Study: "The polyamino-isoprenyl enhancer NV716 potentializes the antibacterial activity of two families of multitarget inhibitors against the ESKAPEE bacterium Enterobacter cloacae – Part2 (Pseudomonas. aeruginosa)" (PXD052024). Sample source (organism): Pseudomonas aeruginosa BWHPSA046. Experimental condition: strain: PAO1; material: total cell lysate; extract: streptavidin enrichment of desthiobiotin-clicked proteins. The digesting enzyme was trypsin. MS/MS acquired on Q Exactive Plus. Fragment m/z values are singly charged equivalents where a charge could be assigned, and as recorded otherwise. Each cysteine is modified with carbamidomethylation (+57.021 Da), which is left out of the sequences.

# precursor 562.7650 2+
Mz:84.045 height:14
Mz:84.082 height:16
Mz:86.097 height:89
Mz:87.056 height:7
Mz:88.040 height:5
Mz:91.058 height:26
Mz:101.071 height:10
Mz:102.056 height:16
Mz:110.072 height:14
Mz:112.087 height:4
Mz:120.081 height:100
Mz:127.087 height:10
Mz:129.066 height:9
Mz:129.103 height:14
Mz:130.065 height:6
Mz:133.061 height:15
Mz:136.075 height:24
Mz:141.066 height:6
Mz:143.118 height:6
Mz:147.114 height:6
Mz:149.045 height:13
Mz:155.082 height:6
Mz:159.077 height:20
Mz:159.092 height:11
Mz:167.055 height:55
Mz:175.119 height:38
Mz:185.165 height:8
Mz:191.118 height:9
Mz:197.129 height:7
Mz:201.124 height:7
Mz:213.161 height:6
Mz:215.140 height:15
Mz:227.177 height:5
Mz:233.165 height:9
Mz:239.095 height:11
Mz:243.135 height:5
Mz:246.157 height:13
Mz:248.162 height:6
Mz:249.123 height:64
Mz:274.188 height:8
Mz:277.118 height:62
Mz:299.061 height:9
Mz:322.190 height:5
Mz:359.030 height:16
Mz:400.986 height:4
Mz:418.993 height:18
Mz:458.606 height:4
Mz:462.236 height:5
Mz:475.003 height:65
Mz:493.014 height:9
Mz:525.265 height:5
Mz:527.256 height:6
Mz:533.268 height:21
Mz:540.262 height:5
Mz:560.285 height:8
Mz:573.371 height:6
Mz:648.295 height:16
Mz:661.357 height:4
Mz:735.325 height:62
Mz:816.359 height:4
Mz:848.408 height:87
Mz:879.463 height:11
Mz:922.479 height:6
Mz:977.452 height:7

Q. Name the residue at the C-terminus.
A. Arginine, written R.

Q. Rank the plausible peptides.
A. FELSDASAER, probability 0.99

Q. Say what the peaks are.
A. imm(E-H2O) = 84.045, imm(L/I) = 86.097, imm(D) = 88.040, imm(E) = 102.056, imm(R-NH3) = 112.087, imm(F) = 120.081, int AS-H2O = 141.066, int AS = 159.077, y1 = 175.119, int LS = 201.124, int EL-CO = 215.140, int EL = 243.135, a2 = 249.123, b2 = 277.118, y5 = 533.268, y6 = 648.295, y7 = 735.325, y8 = 848.408, y9 = 977.452

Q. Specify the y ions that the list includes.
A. y1, y5, y6, y7, y8 and y9.

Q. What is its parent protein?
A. Aconitate hydratase B (acnB, Q9I2V5), residues 596 to 605.

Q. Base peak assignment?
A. The identity of the m/z 120.081 peak is imm(F): the immonium ion of phenylalanine.

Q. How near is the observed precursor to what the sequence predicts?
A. The theoretical value, m/z 562.7646, yields a relative error of +0.8 ppm.